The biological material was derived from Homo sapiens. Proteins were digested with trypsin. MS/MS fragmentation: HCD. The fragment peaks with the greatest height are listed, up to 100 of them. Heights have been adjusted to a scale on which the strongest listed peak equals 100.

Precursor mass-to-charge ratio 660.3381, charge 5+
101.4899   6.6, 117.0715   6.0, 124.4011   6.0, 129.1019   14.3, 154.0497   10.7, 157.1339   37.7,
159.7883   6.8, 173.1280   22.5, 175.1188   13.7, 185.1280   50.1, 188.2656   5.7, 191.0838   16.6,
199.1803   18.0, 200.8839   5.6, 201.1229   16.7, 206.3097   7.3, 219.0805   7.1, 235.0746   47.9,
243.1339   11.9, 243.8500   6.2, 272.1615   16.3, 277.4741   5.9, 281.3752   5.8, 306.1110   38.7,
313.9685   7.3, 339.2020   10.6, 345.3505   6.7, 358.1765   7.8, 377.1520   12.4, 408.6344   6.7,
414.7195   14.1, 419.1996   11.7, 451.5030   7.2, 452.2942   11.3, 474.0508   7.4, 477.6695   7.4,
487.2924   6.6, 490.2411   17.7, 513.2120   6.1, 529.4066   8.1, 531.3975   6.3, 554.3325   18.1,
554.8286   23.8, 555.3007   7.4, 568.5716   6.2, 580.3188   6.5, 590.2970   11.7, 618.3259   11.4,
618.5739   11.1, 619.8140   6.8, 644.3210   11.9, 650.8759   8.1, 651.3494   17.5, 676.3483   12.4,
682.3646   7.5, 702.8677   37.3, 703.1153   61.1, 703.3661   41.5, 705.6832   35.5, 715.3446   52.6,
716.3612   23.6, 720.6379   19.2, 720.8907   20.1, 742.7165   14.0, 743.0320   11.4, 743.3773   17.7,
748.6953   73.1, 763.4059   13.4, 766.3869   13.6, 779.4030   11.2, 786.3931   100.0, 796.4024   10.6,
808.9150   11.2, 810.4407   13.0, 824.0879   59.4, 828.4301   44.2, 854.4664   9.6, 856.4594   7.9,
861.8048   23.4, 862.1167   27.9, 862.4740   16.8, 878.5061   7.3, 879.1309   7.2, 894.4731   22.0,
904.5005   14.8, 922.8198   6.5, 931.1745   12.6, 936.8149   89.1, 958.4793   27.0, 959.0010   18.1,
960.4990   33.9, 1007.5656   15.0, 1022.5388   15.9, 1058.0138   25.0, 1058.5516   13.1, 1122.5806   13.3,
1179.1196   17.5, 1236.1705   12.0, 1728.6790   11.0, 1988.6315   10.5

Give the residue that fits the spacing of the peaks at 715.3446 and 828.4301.
Gap: 113.0855 | Match: leucine or isoleucine (L/I) | Residue mass: 113.0841

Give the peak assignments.
175.12: y1 +R; 580.32: y4 +EYL; 766.39: y6 +AD; 894.47: y7 +K; 1022.54: y8 +Q; 619.81: y10^2 +ES; 958.48: y15^2; 1058.01: y17^2 +AQ; 705.68: y17^3; 748.70: y18^3 +E; 786.39: y19^3 +L; 824.09: y20^3 +L; 936.81: y24^3; 960.50: y25^3 +A; 185.13: b2 +IA; 272.16: b3 +S; 419.20: b4 +M(ox); 490.24: b5 +A; 715.34: b8 +PGA; 828.43: b9 +L; 651.35: b8-CH4SO; 157.13: a2; 191.08: int M(ox)A-CO; 219.08: int M(ox)A; 235.07: int SM(ox); 243.13: int LE; 306.11: int ASM(ox); 339.20: int PGAL; 377.15: int ASM(ox)A

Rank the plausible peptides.
1) IASM(ox)APGALLLEAQKEYEKESQKADEYLR (confidence 98%)

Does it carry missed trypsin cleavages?
Missed after K15, K19 and K23; count 3.

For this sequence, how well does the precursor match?
The calculated value is m/z 660.3392, and the resulting error is -1.7 ppm.

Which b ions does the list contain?
b2, b3, b4, b5, b8 and b9.

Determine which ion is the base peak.
You are looking at y19^3 at m/z 786.3931, which corresponds to the last 19 residues (LEAQKEYEKESQKADEYLR), charge 3+.